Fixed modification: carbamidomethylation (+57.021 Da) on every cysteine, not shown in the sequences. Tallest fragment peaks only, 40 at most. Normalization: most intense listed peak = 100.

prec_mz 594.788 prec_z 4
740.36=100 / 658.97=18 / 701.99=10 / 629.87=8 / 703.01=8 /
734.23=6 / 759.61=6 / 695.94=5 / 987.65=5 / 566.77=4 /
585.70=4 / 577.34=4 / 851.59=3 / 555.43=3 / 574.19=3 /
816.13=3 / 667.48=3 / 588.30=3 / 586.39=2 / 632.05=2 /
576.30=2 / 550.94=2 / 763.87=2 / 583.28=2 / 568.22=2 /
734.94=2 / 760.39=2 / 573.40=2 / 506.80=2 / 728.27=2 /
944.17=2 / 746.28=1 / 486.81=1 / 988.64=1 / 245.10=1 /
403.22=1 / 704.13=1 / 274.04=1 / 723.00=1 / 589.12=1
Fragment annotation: 632.05 [y11^2], 667.48 [y12^2 +A], 759.61 [y14^2 +LA], 816.13 [y15^2 +L], 851.59 [y16^2 +A], 629.87 [y18^3 +GQ], 987.65 [y19^2 +S], 701.99 [y20^3 +E], 740.36 [y21^3 +D], 586.39 [b13^2], 577.34 [b13-18^2], 658.97 [y19^3 or y12-17^2]
First choice: SADESGQALLAAGHYASDEVKEK, 0.99
Mods: none
Molecular formula: C100H158N28O39
Intensity explained: 71%
Cleavages seen: 10 of 22
From protein: Spectrin alpha chain, non-erythrocytic 1 (SPTAN1, A0A3Q2LB26)
Location: 419-441
Organism: Equus caballus
Neutral mass: 2375.123 Da
Residues the ladder does not order: S1-A2, G6-Q7, L10-A11, H14-K23

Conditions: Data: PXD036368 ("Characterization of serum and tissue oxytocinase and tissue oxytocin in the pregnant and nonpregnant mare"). Species: Equus caballus. Peptides were produced with trypsin as the protease. Instrument used: Orbitrap Fusion. Fragment masses are of low resolution, good to about 0.5 m/z.